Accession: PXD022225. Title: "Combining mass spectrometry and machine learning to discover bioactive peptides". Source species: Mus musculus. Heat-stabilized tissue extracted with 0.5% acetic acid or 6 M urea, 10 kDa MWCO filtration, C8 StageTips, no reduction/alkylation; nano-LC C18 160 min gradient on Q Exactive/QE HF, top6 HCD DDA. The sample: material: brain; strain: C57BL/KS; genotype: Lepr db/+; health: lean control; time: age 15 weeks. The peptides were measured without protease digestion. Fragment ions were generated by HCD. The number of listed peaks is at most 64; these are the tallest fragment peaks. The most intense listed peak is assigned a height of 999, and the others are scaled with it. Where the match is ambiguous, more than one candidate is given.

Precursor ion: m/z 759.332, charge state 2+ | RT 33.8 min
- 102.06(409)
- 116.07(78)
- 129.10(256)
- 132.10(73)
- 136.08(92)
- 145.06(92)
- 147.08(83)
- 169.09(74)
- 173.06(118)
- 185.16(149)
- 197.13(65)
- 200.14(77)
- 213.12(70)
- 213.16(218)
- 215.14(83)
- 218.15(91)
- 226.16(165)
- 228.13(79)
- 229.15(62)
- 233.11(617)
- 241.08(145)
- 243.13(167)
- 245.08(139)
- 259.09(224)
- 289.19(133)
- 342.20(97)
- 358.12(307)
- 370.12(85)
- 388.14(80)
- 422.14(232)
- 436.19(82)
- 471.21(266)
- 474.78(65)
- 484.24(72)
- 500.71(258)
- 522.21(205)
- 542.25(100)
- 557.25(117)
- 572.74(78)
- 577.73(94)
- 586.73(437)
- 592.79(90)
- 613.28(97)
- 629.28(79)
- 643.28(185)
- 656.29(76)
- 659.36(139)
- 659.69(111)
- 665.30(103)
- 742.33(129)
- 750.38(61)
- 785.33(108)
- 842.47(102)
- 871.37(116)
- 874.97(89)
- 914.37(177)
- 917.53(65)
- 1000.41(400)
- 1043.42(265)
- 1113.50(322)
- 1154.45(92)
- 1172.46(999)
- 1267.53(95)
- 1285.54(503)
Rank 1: GDPKEEEEEELVD
How sure: secure
Molecular formula: C62H96N14O30
Calculated monoisotopic mass: 1516.6417 Da
Share of listed intensity explained: 47%
Bonds covered: 7 of 12
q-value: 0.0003
Protein: Cytochrome b-c1 complex subunit 6, mitochondrial (Uqcrh, P99028)
Position in protein: 14-26
Neutral mass: 1516.649 Da
Order taken from the database: G1-D2, P3-E6, V12-D13
Fragment matches:
- 102.06: imm(E)
- 145.06: a2
- 173.06: b2
- 233.11: y2
- 342.20: int. ELV
- 370.12: int. EEE-H2O
- 388.14: int. EEE
- 484.24: int. PKEE
- 522.21: b9++
- 577.73: b10-H2O++
- 586.73: b10++
- 613.28: int. PKEEE
- 643.28: b11++
- 656.29: b6
- 742.33: int. PKEEEE
- 785.33: b7
- 914.37: b8
- 1043.42: b9
- 1154.45: b10-H2O
- 1172.46: b10
- 1267.53: b11-H2O
- 1285.54: b11